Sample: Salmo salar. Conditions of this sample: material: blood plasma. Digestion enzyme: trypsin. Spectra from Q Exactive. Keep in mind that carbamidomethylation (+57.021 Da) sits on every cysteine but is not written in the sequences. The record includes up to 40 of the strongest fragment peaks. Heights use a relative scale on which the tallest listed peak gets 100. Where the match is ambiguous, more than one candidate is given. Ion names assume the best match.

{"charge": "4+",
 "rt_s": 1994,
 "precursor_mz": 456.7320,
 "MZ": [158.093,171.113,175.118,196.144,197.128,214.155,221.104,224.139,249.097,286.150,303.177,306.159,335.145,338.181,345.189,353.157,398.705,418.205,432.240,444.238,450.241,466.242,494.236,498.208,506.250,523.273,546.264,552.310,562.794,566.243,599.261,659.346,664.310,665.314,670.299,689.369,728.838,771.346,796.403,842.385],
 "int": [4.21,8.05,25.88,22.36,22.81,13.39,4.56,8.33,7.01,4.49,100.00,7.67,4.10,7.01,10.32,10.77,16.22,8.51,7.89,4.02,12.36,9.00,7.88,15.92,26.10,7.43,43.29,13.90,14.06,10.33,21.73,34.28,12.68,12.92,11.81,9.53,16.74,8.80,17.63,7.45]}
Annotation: y1-NH3 158.093, a2 171.113, y1 175.118, y2 338.181, y3 498.208, y4 599.261, y5 670.299, y6 771.346, y7 842.385
Ranked matches:
* TPLGRDDKVATATCYR (confidence 0.90)
Mods: only the fixed ones | Chemical formula: C76H126N24O26S | Error: -0.4 ppm | Explained intensity: 18% | Bond coverage: 7 of 15 | Species: Salmo salar | Precursor neutral mass: 1822.899 Da